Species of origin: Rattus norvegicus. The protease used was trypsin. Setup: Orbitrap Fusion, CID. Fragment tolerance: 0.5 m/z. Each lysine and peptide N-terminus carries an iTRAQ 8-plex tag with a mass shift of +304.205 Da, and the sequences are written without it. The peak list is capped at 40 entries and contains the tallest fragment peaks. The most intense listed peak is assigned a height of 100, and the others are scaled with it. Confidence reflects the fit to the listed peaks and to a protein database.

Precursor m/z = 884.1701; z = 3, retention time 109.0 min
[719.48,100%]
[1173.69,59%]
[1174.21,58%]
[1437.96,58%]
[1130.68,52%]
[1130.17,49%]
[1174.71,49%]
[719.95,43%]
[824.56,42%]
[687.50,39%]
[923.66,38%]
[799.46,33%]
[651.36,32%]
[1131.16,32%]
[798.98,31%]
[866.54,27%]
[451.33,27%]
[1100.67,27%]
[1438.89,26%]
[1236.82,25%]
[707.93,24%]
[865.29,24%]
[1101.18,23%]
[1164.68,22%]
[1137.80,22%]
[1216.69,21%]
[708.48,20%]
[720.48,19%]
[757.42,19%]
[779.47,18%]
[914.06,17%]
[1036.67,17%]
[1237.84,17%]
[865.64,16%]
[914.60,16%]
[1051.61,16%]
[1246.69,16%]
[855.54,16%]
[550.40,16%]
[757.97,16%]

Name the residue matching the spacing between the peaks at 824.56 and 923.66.
Gap 99.10: valine (V), residue mass 99.07.

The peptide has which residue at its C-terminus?
Lysine, written K.

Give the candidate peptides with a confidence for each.
1) SPSELFAQHIVTIVHHVK: 0.99

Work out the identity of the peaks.
451.33 (y_1), 550.40 (y_2), 687.50 (y_3), 824.56 (y_4), 923.66 (y_5), 1036.67 (y_6), 1137.80 (y_7), 1236.82 (y_8), 1130.17 (y_17++), 1164.68 (b_8), 651.36 (b_9++), 707.93 (b_10++), 757.42 (b_11++), 914.06 (b_14++), 1100.67 (b_17++), 855.54 (b_13-H2O++), 798.98 (b_12-H2O++ or y_11-H2O++), 1237.84 (y_8 M+1)

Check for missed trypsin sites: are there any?
None.

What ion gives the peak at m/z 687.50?
That peak, m/z 687.50, is y_3: the last 3 residues (HVK), charge 1+.

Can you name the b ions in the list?
b8, b9, b10, b11, b14 and b17.

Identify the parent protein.
Thyroid hormone receptor-associated protein 3 (Thrap3, Q5M7V8), residues 619 to 636 (not unique: other genes encoding it, 1).